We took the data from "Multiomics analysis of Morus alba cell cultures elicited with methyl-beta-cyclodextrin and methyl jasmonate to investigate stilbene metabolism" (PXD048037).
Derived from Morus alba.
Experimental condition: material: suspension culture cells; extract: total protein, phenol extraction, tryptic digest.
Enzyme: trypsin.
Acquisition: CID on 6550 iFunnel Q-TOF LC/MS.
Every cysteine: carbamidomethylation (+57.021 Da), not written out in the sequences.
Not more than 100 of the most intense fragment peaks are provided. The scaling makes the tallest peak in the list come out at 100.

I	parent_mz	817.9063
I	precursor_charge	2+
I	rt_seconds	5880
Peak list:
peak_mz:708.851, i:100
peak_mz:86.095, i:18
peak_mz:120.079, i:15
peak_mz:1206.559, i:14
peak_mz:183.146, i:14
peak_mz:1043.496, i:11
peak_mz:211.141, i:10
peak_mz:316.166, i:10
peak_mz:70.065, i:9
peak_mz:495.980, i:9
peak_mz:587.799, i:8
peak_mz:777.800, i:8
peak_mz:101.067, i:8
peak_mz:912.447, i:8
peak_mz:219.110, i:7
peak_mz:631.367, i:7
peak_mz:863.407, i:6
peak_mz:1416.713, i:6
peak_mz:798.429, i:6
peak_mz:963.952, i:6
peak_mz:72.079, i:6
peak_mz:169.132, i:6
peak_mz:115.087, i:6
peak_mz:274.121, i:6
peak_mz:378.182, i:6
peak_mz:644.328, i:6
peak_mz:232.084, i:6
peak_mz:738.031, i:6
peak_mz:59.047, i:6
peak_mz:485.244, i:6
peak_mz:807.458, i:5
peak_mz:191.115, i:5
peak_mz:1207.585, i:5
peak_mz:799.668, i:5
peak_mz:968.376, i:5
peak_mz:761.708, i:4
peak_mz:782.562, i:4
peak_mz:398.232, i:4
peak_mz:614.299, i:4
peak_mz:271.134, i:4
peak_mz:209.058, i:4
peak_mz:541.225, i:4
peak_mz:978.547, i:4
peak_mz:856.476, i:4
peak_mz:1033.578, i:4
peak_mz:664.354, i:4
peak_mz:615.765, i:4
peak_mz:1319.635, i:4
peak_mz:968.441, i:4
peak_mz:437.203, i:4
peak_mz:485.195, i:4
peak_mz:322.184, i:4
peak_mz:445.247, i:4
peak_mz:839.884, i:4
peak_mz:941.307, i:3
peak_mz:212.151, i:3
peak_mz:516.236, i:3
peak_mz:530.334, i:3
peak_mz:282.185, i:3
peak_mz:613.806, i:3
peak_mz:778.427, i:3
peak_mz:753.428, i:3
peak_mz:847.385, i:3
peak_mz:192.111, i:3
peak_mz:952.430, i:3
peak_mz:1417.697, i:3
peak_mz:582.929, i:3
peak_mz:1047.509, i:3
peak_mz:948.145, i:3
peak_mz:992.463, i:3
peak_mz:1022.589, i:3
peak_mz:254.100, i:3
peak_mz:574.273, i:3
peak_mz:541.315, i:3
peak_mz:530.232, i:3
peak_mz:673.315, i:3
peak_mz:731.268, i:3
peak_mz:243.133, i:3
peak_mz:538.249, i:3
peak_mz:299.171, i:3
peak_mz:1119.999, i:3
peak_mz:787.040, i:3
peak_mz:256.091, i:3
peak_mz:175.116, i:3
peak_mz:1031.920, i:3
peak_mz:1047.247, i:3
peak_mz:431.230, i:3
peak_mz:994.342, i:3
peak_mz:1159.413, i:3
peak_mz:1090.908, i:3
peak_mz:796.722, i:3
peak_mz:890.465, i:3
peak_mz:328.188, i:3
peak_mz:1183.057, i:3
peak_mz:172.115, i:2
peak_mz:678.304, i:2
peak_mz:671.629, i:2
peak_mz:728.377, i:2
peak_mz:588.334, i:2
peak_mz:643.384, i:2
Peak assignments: 70.065 (Imm-P), 86.095 (Imm-L/I), 120.079 (Imm-F), 175.116 (y1), 191.115 (a2), 219.110 (b2), 243.133 (internal LE), 299.171 (internal NAL), 316.166 (b3), 322.184 (y2), 485.244 (y3), 614.299 (y4), 708.851 (y11²⁺), 798.429 (y6), 912.447 (y7), 1043.496 (y8), 1206.559 (y9), 1319.635 (y10), 1416.713 (y11)
Match: AFPLYMNALEYFR (very strong)
Molecular formula: C79H111N17O19S
Calculated mass: 1633.7963 Da
Explained intensity: 41%
Cleavages seen: 10 of 12
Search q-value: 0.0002
Observed mass: 1633.798 Da
Order not shown by the fragments: A1-F2, A8-L9